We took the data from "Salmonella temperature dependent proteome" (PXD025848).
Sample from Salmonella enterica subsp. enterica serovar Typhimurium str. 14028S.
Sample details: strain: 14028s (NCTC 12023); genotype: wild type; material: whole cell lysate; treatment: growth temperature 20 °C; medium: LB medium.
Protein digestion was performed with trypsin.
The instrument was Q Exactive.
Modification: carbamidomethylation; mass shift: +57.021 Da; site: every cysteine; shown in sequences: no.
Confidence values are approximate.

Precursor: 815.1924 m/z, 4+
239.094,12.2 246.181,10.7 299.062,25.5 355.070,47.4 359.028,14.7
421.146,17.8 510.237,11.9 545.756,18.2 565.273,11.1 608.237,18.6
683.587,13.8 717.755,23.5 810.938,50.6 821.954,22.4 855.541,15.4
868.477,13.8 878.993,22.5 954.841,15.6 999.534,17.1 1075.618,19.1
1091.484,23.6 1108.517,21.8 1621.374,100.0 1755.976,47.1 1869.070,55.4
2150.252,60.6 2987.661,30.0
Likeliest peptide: QAQVVMHDQAPALIIAHSTVYEPVRKEVK
Est. probability: 0.60
Precursor neutral mass: 3256.740 Da
Annotated peaks:
239.094,12.2(unassigned) 246.181,10.7(y2) 299.062,25.5(unassigned) 355.070,47.4(unassigned) 359.028,14.7(unassigned)
421.146,17.8(unassigned) 510.237,11.9(b9-H2O^2) 545.756,18.2(b10-H2O^2) 565.273,11.1(unassigned) 608.237,18.6(unassigned)
683.587,13.8(unassigned) 717.755,23.5(unassigned) 810.938,50.6(precursor-NH3^4) 821.954,22.4(y14^2) 855.541,15.4(y7)
868.477,13.8(unassigned) 878.993,22.5(unassigned) 954.841,15.6(unassigned) 999.534,17.1(unassigned) 1075.618,19.1(y19^2)
1091.484,23.6(b10-NH3) 1108.517,21.8(b10) 1621.374,100.0(unassigned) 1755.976,47.1(y15) 1869.070,55.4(y16)
2150.252,60.6(y19) 2987.661,30.0(unassigned)